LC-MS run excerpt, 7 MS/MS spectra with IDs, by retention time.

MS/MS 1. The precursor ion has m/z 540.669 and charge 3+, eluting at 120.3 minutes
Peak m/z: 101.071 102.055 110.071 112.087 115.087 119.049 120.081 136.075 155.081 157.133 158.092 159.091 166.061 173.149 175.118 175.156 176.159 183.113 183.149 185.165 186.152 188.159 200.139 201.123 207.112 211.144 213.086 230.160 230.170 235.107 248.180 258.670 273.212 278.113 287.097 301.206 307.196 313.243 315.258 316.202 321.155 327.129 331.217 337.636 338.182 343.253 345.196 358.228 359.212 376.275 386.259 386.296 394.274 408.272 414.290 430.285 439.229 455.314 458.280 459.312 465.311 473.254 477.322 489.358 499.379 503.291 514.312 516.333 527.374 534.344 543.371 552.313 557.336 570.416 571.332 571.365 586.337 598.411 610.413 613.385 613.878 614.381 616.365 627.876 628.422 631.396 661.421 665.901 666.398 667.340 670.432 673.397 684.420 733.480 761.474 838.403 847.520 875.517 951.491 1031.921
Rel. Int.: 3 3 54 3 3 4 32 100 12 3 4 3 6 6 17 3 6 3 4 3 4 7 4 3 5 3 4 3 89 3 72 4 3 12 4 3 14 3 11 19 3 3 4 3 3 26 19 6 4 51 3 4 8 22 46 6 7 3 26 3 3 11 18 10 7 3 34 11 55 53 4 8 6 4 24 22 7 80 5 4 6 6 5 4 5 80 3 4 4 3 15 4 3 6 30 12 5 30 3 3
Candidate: [+229.1629]-IAIAYNLPGTK[+229.1629] isolated at M+1
Match probability: 0.99
Could also be: none
Interpreted peaks:
- 376.275: y1
- 477.322: y2
- 534.344: y3
- 631.396: y4
- 316.202: y4++
- 343.253: b1
- 414.290: b2
- 527.374: b3
- 598.411: b4
- 761.474: b5
- 875.517: b6
- 459.312: y2-H2O
- 230.160: y2-H2O++
- 516.333: y3-H2O
- 258.670: y3-H2O++
- 613.385: y4-H2O
- 307.196: y4-H2O++
- 315.258: a1
- 386.296: a2
- 499.379: a3
- 570.416: a4
- 733.480: a5
- 847.520: a6
- 155.081: int. PG
- 183.149: int. LP-CO
- 207.112: int. AY-CO
- 211.144: int. LP
- 235.107: int. AY
- 278.113: int. YN
- 136.075: immonium Y
- 230.170: whole tag

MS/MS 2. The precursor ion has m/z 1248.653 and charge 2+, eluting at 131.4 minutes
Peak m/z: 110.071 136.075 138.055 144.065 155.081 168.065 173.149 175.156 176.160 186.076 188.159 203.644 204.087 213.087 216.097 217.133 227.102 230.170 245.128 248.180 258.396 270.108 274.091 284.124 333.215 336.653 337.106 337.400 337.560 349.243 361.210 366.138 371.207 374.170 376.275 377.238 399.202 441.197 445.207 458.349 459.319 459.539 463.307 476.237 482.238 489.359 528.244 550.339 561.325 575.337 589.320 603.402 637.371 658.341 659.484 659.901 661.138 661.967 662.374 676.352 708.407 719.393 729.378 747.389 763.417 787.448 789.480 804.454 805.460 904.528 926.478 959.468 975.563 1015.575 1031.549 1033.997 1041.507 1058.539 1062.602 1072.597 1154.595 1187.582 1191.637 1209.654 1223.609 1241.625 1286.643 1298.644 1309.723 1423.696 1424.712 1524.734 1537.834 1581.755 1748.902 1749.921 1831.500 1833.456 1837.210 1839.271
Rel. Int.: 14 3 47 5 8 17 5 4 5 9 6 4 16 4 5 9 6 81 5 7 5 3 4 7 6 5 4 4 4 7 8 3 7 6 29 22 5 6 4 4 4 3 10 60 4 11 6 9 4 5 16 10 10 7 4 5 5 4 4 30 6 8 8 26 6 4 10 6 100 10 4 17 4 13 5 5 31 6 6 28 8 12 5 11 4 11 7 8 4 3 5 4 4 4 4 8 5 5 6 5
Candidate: [+229.1629]-MDISAPDVEVHGPEWNLK[+229.1629] isolated at M+1
Match probability: 0.99
Could also be: none
Interpreted peaks:
- 376.275: y1
- 489.359: y2
- 603.402: y3
- 789.480: y4
- 1015.575: y6
- 1072.597: y7
- 1209.654: y8
- 719.393: y10++
- 1748.902: y13
- 361.210: b1
- 476.237: b2
- 589.320: b3
- 676.352: b4
- 747.389: b5
- 959.468: b7
- 1058.539: b8
- 1187.582: b9
- 1286.643: b10
- 1423.696: b11
- 1191.637: y8-H2O
- 658.341: b4-H2O
- 729.378: b5-H2O
- 333.215: a1
- 561.325: a3
- 284.124: int. APD
- 441.197: int. PDVE
- 110.071: immonium H
- 230.170: whole tag

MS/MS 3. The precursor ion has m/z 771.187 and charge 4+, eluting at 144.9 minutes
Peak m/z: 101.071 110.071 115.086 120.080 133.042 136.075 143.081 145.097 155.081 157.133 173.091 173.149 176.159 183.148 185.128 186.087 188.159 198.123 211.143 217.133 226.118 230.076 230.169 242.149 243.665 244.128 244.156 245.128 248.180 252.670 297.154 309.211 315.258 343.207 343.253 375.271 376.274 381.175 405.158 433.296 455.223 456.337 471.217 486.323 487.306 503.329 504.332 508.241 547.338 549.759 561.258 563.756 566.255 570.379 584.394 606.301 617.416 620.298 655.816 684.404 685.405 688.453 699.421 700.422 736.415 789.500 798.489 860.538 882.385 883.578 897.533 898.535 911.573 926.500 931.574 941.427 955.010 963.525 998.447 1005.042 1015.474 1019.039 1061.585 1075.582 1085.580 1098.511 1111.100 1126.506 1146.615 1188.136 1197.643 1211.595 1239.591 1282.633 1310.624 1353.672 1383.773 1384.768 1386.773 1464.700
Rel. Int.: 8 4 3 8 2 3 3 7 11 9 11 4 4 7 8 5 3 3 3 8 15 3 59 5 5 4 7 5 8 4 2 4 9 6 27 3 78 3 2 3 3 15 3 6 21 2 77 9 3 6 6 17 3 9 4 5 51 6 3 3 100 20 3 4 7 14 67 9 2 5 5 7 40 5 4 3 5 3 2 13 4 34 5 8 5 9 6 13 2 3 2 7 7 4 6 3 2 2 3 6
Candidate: [+229.1629]-LLNDLLPFC[+57.0215]RPGPEGQLAATALQK[+229.1629] isolated at M+1
Match probability: 0.99
Could also be: none
Interpreted peaks:
- 376.274: y1
- 504.332: y2
- 252.670: y2++
- 617.416: y3
- 309.211: y3++
- 688.453: y4
- 789.500: y5
- 860.538: y6
- 931.574: y7
- 963.525: y16++
- 1085.580: y18++
- 343.253: b1
- 456.337: b2
- 570.379: b3
- 685.405: b4
- 798.489: b5
- 911.573: b6
- 736.415: b10++
- 926.500: b14++
- 955.010: b15++
- 1019.039: b16++
- 1075.582: b17++
- 1111.100: b18++
- 1146.615: b19++
- 486.323: y2-H2O
- 487.306: y2-NH3
- 244.156: y2-NH3++
- 1188.136: b20-H2O++
- 315.258: a1
- 883.578: a6
- 115.086: int. AA-CO
- 143.081: int. AA
- 145.097: int. AT-CO
- 155.081: int. PG
- 157.133: int. LA-CO
- 173.091: int. AT
- 183.148: int. LP-CO
- 185.128: int. LA
- 186.087: int. GQ
- 211.143: int. LP
- 217.133: int. PF-CO
- 226.118: int. AAT-H2O
- 230.076: int. ND
- 242.149: int. QL
- 244.128: int. AAT
- 245.128: int. PF
- 381.175: int. PGPE
- 405.158: int. PFC[+57.0215]
- 561.258: int. PFC[+57.0215]R
- 566.255: int. PGPEGQ
- 101.071: immonium Q
- 120.080: immonium F
- 133.042: immonium C(cam)
- 230.169: whole tag

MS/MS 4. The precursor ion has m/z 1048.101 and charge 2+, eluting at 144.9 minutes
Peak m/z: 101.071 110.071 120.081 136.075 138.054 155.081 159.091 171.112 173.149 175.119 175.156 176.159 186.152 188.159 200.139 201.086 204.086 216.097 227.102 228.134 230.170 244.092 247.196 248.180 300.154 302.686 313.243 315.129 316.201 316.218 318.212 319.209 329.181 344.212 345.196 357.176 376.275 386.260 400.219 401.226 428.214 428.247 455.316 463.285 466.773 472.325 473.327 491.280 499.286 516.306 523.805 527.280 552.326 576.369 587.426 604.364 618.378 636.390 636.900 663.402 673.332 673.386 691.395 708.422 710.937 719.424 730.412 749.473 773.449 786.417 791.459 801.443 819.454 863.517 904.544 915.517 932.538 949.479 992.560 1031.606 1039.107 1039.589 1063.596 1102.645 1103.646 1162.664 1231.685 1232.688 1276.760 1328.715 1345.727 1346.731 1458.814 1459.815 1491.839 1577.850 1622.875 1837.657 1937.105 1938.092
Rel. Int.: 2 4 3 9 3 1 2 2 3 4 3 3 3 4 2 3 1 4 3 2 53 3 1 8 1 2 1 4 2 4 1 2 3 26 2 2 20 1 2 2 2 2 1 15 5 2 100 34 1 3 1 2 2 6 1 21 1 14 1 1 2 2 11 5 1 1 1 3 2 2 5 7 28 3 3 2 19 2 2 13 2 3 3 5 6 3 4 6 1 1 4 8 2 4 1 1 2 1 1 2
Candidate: [+229.1629]-NFISQIVAENLYPK[+229.1629] isolated at M+1
Match probability: 0.99
Could also be: none
Interpreted peaks:
- 376.275: y1
- 473.327: y2
- 636.390: y3
- 749.473: y4
- 863.517: y5
- 992.560: y6
- 1063.596: y7
- 1162.664: y8
- 344.212: b1
- 491.280: b2
- 604.364: b3
- 691.395: b4
- 819.454: b5
- 932.538: b6
- 1031.606: b7
- 1102.645: b8
- 1231.685: b9
- 1345.727: b10
- 1458.814: b11
- 455.316: y2-H2O
- 618.378: y3-H2O
- 673.386: b4-H2O
- 801.443: b5-H2O
- 915.517: b6-NH3
- 316.218: a1
- 463.285: a2
- 576.369: a3
- 663.402: a4
- 791.459: a5
- 904.544: a6
- 171.112: int. VA
- 200.139: int. NL-CO
- 201.086: int. AE
- 216.097: int. SQ
- 228.134: int. NL
- 244.092: int. EN
- 300.154: int. VAE
- 315.129: int. AEN
- 329.181: int. ISQ
- 357.176: int. ENL
- 428.214: int. AENL
- 428.247: int. SQIV
- 101.071: immonium Q
- 120.081: immonium F
- 136.075: immonium Y
- 230.170: whole tag
- 1103.646: b8 13C
- 1232.688: b9 13C
- 1346.731: b10 13C
- 1459.815: b11 13C

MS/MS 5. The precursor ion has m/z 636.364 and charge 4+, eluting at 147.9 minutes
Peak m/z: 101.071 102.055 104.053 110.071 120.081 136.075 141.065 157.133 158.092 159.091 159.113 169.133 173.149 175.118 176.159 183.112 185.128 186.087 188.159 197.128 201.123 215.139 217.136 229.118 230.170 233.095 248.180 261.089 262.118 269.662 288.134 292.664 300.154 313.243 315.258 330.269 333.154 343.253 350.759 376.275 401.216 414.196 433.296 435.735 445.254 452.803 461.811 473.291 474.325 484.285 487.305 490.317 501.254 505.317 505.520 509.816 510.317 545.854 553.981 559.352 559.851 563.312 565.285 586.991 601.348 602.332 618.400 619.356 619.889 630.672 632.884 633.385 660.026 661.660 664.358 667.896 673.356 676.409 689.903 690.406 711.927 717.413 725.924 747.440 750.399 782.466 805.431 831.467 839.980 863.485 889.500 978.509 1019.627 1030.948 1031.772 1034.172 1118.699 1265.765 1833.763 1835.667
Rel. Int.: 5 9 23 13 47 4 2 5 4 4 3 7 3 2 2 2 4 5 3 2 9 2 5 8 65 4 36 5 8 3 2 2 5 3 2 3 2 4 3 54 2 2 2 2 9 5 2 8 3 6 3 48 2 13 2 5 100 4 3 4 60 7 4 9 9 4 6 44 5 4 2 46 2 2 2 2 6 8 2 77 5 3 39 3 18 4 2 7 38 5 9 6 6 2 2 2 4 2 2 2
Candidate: [+229.1629]-LK[+229.1629]GFDVFNALDLMENK[+229.1629] isolated at M+1
Match probability: 0.99
Could also be: none
Interpreted peaks:
- 376.275: y1
- 490.317: y2
- 619.356: y3
- 750.399: y4
- 863.485: y5
- 978.509: y6
- 343.253: b1
- 350.759: b2++
- 452.803: b4++
- 1019.627: b5
- 510.317: b5++
- 1118.699: b6
- 559.851: b6++
- 1265.765: b7
- 633.385: b7++
- 690.406: b8++
- 725.924: b9++
- 782.466: b10++
- 839.980: b11++
- 473.291: y2-NH3
- 601.348: y3-H2O
- 602.332: y3-NH3
- 717.413: b9-NH3++
- 831.467: b11-NH3++
- 315.258: a1
- 157.133: int. AL-CO
- 158.092: int. NA-CO
- 185.128: int. AL
- 186.087: int. NA
- 201.123: int. LD-CO
- 229.118: int. LD
- 233.095: int. ME-CO
- 261.089: int. ME
- 262.118: int. FN
- 300.154: int. ALD
- 333.154: int. FNA
- 414.196: int. NALD
- 102.055: immonium E
- 104.053: immonium M
- 120.081: immonium F
- 230.170: whole tag

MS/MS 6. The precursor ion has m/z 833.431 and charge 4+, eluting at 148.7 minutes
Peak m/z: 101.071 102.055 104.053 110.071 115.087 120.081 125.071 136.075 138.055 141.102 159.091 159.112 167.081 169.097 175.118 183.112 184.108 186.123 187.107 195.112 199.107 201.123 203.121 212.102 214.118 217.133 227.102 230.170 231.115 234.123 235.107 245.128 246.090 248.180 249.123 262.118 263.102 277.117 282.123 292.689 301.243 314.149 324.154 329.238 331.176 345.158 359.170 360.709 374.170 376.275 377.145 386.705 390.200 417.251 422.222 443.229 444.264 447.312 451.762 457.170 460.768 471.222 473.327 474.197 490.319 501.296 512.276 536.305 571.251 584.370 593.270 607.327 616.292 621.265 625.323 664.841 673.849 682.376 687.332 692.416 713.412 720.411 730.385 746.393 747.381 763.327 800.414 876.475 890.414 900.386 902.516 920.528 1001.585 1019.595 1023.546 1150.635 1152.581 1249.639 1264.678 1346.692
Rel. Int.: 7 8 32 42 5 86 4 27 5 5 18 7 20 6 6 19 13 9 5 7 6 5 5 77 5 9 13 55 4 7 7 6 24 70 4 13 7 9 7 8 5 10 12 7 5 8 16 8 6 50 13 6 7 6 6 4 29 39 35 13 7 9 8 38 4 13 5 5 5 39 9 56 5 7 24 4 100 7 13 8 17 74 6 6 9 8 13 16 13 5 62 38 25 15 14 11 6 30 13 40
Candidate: [+229.1629]-VDYILSVMNVPNFDFPPEFYEHAK[+229.1629] isolated at M+1
Match probability: 0.98
Could also be: none
Interpreted peaks:
- 376.275: y1
- 447.312: y2
- 584.370: y3
- 292.689: y3++
- 713.412: y4
- 876.475: y5
- 1023.546: y6
- 512.276: y6++
- 1152.581: y7
- 1249.639: y8
- 625.323: y8++
- 1346.692: y9
- 673.849: y9++
- 747.381: y10++
- 329.238: b1
- 444.264: b2
- 607.327: b3
- 720.411: b4
- 920.528: b6
- 1019.595: b7
- 1150.635: b8
- 1264.678: b9
- 664.841: y9-H2O++
- 902.516: b6-H2O
- 1001.585: b7-H2O
- 301.243: a1
- 692.416: a4
- 159.112: int. SV-CO
- 169.097: int. SV-H2O
- 183.112: int. LS-H2O
- 184.108: int. PN-CO
- 186.123: int. NV-CO
- 187.107: int. SV
- 195.112: int. PP
- 199.107: int. PE-CO
- 201.123: int. LS
- 203.121: int. VM-CO
- 212.102: int. PN
- 214.118: int. NV
- 217.133: int. FP-CO
- 227.102: int. PE
- 231.115: int. VM
- 234.123: int. NF-CO
- 235.107: int. FD-CO
- 245.128: int. FP
- 246.090: int. MN
- 249.123: int. EF-CO
- 262.118: int. NF
- 263.102: int. FD
- 277.117: int. EF
- 324.154: int. PPE
- 345.158: int. VMN
- 359.170: int. PNF
- 374.170: int. PEF
- 377.145: int. NFD
- 471.222: int. FPPE
- 474.197: int. PNFD
- 621.265: int. PNFDF
- 763.327: int. PPEFYE
- 102.055: immonium E
- 104.053: immonium M
- 110.071: immonium H
- 120.081: immonium F
- 136.075: immonium Y
- 230.170: whole tag

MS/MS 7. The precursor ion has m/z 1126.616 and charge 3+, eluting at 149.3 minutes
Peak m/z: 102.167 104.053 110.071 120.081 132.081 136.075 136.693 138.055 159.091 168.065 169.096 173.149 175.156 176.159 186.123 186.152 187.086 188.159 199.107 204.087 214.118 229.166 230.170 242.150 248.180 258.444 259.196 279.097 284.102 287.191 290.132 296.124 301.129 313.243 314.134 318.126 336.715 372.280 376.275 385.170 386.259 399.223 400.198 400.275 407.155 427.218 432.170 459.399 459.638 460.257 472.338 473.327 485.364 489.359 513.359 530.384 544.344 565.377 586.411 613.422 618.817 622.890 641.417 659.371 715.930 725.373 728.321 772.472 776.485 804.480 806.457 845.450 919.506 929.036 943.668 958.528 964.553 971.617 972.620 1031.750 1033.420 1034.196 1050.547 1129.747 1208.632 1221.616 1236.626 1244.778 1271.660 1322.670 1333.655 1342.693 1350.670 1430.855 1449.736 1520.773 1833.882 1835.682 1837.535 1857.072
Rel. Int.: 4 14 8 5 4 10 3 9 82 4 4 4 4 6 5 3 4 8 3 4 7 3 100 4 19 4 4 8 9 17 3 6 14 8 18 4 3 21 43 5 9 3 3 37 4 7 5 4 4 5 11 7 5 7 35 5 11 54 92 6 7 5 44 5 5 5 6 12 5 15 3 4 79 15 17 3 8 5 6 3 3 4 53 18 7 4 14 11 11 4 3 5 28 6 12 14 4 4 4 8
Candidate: [+229.1629]-GILQYDMWNVAPTDLWDWK[+229.1629]PLK[+229.1629] isolated at M+1
Match probability: 0.99
Could also be: none
Interpreted peaks:
- 376.275: y1
- 489.359: y2
- 586.411: y3
- 943.668: y4
- 472.338: y4++
- 1129.747: y5
- 565.377: y5++
- 1244.778: y6
- 622.890: y6++
- 1430.855: y7
- 715.930: y7++
- 772.472: y8++
- 1857.072: y11
- 929.036: y11++
- 964.553: y12++
- 287.191: b1
- 400.275: b2
- 513.359: b3
- 641.417: b4
- 804.480: b5
- 919.506: b6
- 1050.547: b7
- 1236.626: b8
- 1350.670: b9
- 1449.736: b10
- 1520.773: b11
- 259.196: a1
- 372.280: a2
- 485.364: a3
- 613.422: a4
- 776.485: a5
- 1208.632: a8
- 1322.670: a9
- 169.096: int. AP
- 186.123: int. NV-CO
- 199.107: int. PT
- 214.118: int. NV
- 242.150: int. LQ
- 279.097: int. YD
- 290.132: int. MW-CO
- 296.124: int. PTD-H2O
- 301.129: int. WN
- 314.134: int. PTD
- 318.126: int. MW
- 385.170: int. APTD
- 400.198: int. WNV
- 407.155: int. QYD
- 427.218: int. PTDL
- 432.170: int. MWN
- 544.344: int. WK[+229.1629]
- 659.371: int. DWK[+229.1629]
- 728.321: int. PTDLWD
- 845.450: int. WDWK[+229.1629]
- 104.053: immonium M
- 136.075: immonium Y
- 159.091: immonium W
- 230.170: whole tag

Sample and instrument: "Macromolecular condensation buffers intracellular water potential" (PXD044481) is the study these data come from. Species: Mus musculus. Sample details: material: primary lung fibroblasts; tmt channels: control, hypoosmotic, hyperosmotic, low temperature, high temperature (duplicates) mixed in one run. Cleavage enzyme: trypsin. Spectra were recorded on Q Exactive using HCD fragmentation.